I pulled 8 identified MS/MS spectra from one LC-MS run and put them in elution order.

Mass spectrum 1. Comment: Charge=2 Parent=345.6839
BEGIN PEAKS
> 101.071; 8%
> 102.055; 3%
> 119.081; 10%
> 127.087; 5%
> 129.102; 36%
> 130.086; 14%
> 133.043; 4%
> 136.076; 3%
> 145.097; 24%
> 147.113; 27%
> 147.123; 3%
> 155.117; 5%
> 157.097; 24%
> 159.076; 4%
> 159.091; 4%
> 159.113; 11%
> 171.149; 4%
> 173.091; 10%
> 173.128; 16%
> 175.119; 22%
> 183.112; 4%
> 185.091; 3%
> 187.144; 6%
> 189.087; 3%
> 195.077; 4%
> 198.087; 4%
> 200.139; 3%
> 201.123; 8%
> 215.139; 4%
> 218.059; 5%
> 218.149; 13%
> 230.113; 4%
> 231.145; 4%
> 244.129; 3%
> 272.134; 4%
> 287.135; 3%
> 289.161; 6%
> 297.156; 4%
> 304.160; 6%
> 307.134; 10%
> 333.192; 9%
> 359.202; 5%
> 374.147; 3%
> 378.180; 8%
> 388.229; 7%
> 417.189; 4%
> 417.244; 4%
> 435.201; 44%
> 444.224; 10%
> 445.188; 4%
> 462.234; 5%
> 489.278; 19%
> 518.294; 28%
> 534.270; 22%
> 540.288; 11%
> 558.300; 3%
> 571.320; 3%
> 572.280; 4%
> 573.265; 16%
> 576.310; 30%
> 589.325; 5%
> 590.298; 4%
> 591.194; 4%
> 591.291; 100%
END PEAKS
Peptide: VGVGC[+57.0215]AK
Match probability: 0.99
Close rivals: none
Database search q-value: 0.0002 | Neutral mass: 689.353 Da
Peak labels: 591.291 y6 | 435.201 y4 | 129.102 a2 | 147.113 y1 | 157.097 b2 | 534.270 y5 | 130.086 y1-NH3 | 218.149 y2 | 201.123 y2-NH3 | 378.180 y3 | 218.059 int GC[+57.0215] | 133.043 imm C(cam) | 417.189 y4-H2O | 374.147 int GVGC[+57.0215] | 200.139 y2-H2O

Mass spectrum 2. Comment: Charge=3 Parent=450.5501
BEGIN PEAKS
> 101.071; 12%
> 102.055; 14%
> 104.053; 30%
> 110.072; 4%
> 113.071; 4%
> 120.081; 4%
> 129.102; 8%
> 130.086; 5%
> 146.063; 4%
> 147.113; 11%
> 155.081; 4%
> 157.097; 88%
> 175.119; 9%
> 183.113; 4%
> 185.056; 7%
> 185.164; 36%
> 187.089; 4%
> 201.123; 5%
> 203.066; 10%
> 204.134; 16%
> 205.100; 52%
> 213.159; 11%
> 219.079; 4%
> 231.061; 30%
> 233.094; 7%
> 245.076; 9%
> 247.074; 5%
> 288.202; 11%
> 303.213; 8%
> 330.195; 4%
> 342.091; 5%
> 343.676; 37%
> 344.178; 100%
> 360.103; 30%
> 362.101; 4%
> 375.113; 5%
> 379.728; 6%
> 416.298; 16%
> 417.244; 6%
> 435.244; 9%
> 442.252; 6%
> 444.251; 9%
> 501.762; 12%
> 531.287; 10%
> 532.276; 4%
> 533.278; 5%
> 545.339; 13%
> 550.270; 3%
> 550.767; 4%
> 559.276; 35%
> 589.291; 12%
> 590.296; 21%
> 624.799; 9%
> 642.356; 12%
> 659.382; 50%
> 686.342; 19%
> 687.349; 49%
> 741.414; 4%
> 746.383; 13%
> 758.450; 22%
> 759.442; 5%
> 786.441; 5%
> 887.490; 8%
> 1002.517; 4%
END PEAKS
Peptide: TMDDEVNELRK
Match probability: 0.99
Close rivals: none
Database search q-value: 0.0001 | Neutral mass: 1348.628 Da
Peak labels: 205.100 a2 | 659.382 y5 | 559.276 y9(2+) | 104.053 imm M | 360.103 int DDE | 758.450 y6 | 416.298 y3 | 102.055 imm E | 545.339 y4 | 642.356 y5-NH3 | 501.762 y8(2+) | 147.113 y1 | 624.799 y10(2+) | 435.244 y7-H2O(2+) | 444.251 y7(2+) | 129.102 y1-H2O | 887.490 y7 | 303.213 y2 | 233.094 b2 | 379.728 y6(2+) | 342.091 int DDE-H2O | 130.086 y1-NH3 | 741.414 y6-NH3 | 362.101 int MDD | 330.195 y5(2+) | 1002.517 y8 | 550.767 y9-NH3(2+) | 550.270 y9-H2O(2+)

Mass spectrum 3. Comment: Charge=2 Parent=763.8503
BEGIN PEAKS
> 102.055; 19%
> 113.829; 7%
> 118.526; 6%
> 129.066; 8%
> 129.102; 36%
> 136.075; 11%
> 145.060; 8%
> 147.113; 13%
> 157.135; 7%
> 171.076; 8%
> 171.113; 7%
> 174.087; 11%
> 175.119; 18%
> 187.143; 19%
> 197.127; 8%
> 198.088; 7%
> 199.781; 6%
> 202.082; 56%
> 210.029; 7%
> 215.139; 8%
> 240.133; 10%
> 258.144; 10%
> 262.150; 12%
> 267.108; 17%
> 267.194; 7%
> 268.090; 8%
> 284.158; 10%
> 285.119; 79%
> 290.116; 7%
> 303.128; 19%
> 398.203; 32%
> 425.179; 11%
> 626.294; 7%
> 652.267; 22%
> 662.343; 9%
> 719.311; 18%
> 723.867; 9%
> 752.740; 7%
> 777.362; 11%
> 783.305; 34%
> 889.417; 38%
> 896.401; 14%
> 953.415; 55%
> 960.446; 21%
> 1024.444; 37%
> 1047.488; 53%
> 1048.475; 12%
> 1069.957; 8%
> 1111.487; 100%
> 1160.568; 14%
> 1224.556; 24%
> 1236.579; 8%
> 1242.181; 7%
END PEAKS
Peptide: NSTISAGLMNM[+15.9949]ESR
Match probability: 0.95
Close rivals: none
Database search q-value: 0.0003 | Neutral mass: 1525.686 Da
Peak labels: 1111.487 y10 | 285.119 b3-H2O | 202.082 b2 | 953.415 y8 | 1047.488 y10-CH4SO | 889.417 y8-CH4SO | 1024.444 y9 | 783.305 y6 | 398.203 b4-H2O | 1224.556 y11 | 652.267 y5 | 102.055 imm E | 187.143 int TI-CO | 303.128 b3 | 719.311 y6-CH4SO | 175.119 y1 | 1160.568 y11-CH4SO | 896.401 y7 | 262.150 y2 | 174.087 a2 | 197.127 int TI-H2O | 215.139 int TI | 129.066 int AG | 171.113 int GL

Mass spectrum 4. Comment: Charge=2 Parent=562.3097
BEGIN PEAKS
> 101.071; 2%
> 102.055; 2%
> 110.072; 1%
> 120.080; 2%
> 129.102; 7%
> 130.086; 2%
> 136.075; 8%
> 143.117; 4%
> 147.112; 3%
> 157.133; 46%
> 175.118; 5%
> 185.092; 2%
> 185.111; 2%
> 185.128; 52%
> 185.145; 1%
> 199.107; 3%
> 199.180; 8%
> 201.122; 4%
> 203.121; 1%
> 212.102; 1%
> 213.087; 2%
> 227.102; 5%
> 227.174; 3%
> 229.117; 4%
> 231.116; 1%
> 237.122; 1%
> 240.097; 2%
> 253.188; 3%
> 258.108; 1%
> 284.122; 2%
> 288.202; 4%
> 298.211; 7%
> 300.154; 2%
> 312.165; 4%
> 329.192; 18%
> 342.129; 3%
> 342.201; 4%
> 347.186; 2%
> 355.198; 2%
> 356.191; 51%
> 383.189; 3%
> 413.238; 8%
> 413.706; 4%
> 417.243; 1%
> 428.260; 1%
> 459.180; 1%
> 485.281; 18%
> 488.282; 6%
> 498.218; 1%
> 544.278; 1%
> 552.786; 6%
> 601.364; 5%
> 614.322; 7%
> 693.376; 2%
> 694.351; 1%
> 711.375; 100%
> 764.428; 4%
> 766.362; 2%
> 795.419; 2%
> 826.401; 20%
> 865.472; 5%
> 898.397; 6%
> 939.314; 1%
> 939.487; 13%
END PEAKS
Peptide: ALLDPEGVPGR
Match probability: 0.99
Close rivals: none
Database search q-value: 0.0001 | Neutral mass: 1122.605 Da
Peak labels: 711.375 y7 | 185.128 b2 | 356.191 y7(2+) | 157.133 a2 | 826.401 y8 | 485.281 y5 | 329.192 y3 | 939.487 y9 | 413.238 b4 | 199.180 int LL-CO | 298.211 b3 | 614.322 y6 | 175.118 y1 | 227.102 int PE | 229.117 int LD | 201.122 int LD-CO | 312.165 y3-NH3 | 413.706 y8(2+) | 342.201 int LLD | 383.189 int PEGV | 342.129 int DPE | 199.107 int PE-CO | 227.174 int LL | 347.186 y7-H2O(2+) | 284.122 int PEG | 213.087 int DP | 185.092 int DP-CO | 795.419 b8 | 102.055 imm E | 428.260 y4 | 694.351 y7-NH3

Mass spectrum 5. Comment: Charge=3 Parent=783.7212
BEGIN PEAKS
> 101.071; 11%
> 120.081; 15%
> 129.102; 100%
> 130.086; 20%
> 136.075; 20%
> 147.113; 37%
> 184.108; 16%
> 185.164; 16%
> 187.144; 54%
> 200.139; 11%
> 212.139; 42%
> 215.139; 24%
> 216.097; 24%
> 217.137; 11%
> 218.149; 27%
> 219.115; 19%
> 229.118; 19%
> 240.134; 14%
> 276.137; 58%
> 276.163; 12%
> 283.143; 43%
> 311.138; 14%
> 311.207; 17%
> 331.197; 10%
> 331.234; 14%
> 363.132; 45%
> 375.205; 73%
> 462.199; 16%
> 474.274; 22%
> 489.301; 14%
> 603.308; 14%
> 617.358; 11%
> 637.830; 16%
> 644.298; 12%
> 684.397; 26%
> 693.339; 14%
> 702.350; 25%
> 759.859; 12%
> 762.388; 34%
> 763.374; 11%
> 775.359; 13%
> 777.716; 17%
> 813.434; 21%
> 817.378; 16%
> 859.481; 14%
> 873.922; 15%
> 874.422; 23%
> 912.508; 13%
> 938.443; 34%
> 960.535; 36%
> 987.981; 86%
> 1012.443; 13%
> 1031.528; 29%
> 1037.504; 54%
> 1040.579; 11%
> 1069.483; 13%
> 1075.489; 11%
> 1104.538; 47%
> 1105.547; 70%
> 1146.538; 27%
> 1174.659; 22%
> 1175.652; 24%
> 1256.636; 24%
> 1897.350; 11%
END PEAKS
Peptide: M[+15.9949]KVVELDDEKDGDEIQSALAK
Match probability: 0.99
Close rivals: none
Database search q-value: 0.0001 | Neutral mass: 2348.142 Da
Peak labels: 129.102 y1-H2O | 987.981 y18(2+) | 375.205 b3 | 276.137 b2 | 1037.504 y19(2+) | 212.139 b2-CH4SO | 147.113 y1 | 762.388 parent-CH4SO(3+) | 938.443 y17(2+) | 1031.528 y10 | 218.149 y2 | 702.350 y13(2+) | 1256.636 y12-H2O | 216.097 int QS | 874.422 y16(2+) isotope | 474.274 b4 | 130.086 y1-NH3 | 229.118 int VE | 777.716 parent-H2O(3+) | 311.207 b3-CH4SO | 637.830 y12(2+) | 817.378 y15(2+) | 873.922 y16(2+) | 859.481 y8 | 693.339 y13-H2O(2+) | 331.234 y3 | 489.301 y5 | 603.308 b5 | 759.859 y14(2+) | 617.358 y6 | 1075.489 b9 | 101.071 imm Q | 200.139 y2-H2O

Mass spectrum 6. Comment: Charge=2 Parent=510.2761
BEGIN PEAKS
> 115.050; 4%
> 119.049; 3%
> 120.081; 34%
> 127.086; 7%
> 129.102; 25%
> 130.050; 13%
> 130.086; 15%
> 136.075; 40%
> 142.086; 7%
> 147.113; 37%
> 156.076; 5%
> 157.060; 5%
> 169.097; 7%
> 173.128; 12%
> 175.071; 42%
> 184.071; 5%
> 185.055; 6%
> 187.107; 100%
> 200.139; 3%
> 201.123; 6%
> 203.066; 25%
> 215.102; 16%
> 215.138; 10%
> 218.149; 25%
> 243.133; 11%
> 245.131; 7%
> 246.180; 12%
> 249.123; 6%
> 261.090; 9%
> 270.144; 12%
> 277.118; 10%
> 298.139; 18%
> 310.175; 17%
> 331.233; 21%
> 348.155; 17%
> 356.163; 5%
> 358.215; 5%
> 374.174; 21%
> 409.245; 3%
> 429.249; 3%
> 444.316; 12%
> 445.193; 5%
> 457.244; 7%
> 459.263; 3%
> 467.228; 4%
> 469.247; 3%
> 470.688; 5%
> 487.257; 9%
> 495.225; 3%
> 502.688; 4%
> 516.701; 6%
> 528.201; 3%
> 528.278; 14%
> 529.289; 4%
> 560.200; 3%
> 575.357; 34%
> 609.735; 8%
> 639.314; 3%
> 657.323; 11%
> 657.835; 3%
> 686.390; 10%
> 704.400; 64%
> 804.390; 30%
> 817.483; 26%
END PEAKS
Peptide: DSLEMLLAK
Match probability: 0.99
Close rivals: none
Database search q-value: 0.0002 | Neutral mass: 1018.538 Da
Peak labels: 704.400 y6 | 175.071 a2 | 147.113 y1 | 575.357 y5 | 817.483 y7 | 203.066 b2 | 218.149 y2 | 129.102 y1-H2O | 374.174 int LEM | 331.233 y3 | 298.139 b3-H2O | 130.086 y1-NH3 | 444.316 y4 | 686.390 y6-H2O | 487.257 int LEML | 201.123 y2-NH3 | 185.055 b2-H2O | 356.163 int LEM-H2O | 358.215 int MLL | 445.193 b4 | 409.245 y7(2+) | 200.139 y2-H2O | 429.249 int MLLA
Further peaks fit a co-eluting peptide: DVFEAFYK [z=2] - 215.102 b2 | 310.175 y2 | 457.244 y3 | 528.278 y4 | 657.323 y5 | 804.390 y6

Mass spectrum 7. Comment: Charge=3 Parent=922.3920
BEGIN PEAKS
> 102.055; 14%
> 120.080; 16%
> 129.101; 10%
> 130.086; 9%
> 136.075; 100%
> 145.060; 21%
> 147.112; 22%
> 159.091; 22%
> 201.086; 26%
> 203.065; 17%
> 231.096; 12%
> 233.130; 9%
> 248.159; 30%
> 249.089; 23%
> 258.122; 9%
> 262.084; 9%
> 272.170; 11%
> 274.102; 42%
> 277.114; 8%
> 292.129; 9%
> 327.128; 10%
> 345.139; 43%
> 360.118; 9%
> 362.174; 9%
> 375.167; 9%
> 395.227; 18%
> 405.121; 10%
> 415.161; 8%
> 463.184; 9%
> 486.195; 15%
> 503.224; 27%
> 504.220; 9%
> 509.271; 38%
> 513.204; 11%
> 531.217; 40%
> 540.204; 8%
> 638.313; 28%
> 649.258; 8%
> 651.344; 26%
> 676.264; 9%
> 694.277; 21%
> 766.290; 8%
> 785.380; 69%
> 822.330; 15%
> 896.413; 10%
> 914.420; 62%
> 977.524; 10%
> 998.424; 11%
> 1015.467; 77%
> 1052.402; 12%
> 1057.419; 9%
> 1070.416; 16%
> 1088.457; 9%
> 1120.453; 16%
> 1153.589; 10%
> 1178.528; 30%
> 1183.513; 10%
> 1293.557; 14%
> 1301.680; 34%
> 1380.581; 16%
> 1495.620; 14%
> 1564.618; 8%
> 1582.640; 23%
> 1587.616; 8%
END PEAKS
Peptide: SGEAWYQTM[+15.9949]ISDSDYTEFENFTK
Match probability: 0.99
Close rivals: none
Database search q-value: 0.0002 | Neutral mass: 2764.154 Da
Peak labels: 136.075 imm Y | 1015.467 y8 | 785.380 y6 | 914.420 y7 | 345.139 b4 | 274.102 b3 | 531.217 b5 | 509.271 y4 | 248.159 y2 | 1178.528 y9 | 638.313 y5 | 503.224 a5 | 201.086 int EA | 249.089 int TM[+15.9949] | 1582.640 y13 | 147.112 y1 | 159.091 imm W | 145.060 b2 | 694.277 b6 | 395.227 y3 | 203.065 int SD | 1380.581 y11 | 1070.416 b9 | 120.080 imm F | 822.330 b7 | 1495.620 y12 | 1293.557 y10 | 102.055 imm E | 1052.402 b9-H2O | 231.096 int TE | 513.204 b5-H2O | 327.128 b4-H2O | 405.121 int SDSD | 1183.513 b10 | 129.101 y1-H2O | 896.413 y7-H2O | 676.264 b6-H2O | 258.122 int AW | 362.174 int TM[+15.9949]I | 292.129 int YQ | 463.184 int M[+15.9949]ISD | 130.086 y1-NH3 | 1587.616 b14 | 277.114 int EF

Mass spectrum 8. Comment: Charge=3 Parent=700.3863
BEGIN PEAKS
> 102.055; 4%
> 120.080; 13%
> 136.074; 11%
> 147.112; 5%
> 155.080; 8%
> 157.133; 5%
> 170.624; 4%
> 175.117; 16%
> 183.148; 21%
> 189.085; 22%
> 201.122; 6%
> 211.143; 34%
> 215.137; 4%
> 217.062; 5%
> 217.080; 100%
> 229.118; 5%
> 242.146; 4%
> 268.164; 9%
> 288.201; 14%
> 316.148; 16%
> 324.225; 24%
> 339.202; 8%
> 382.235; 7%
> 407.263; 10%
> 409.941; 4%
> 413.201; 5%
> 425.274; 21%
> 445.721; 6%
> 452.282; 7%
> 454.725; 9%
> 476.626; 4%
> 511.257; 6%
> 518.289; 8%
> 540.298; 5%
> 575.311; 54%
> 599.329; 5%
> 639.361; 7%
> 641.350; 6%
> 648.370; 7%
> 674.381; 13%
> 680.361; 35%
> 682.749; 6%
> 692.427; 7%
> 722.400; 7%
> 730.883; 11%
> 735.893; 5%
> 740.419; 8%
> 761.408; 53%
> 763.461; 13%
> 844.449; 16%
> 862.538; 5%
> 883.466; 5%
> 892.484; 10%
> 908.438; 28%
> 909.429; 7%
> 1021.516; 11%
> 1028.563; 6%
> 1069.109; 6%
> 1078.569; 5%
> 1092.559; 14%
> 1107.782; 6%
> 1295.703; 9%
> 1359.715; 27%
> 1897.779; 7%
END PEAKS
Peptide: SEVPLLTPGIAIM[+15.9949]SVGTEIR
Match probability: 0.99
Close rivals: none
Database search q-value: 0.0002 | Neutral mass: 2098.137 Da
Peak labels: 217.080 b2 | 575.311 y5 | 761.408 y7 | 680.361 y13(2+) | 211.143 int PL | 908.438 y8 | 1359.715 y13 | 324.225 int PLL | 189.085 a2 | 183.148 int PL-CO | 425.274 int PLLT | 316.148 b3 | 844.449 y8-CH4SO | 175.117 y1 | 288.201 y2 | 1092.559 y10 | 674.381 y6 | 1021.516 y9 | 730.883 y14(2+) | 892.484 y17(2+) | 268.164 int PGI | 454.725 y8(2+) | 740.419 b7 | 339.202 int PGIA | 518.289 y4 | 155.080 int PG | 639.361 b6 | 722.400 b7-H2O | 452.282 int PGIAI | 445.721 y8-H2O(2+) | 201.122 int EV-CO | 1028.563 y10-CH4SO | 413.201 b4 | 229.118 int EV | 242.146 int GIA | 102.055 imm E | 215.137 int LT

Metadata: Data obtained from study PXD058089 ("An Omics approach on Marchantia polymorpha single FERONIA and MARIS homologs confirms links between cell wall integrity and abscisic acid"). In terms of species, the sample is from Marchantia polymorpha. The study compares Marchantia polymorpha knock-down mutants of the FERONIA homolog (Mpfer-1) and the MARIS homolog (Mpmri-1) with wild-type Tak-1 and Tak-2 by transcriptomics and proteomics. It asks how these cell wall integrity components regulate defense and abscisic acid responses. Experimental condition: run type: fraction series; material: thallus with rhizoids; pooled conditions: Tak-1, Tak-2, Mpfer-1, Mpmri-1; extract: strong cation exchange fractionation; fraction: SCX fraction 6. The protease used was trypsin. The spectra come from Q Exactive Plus, and fragmentation was by HCD.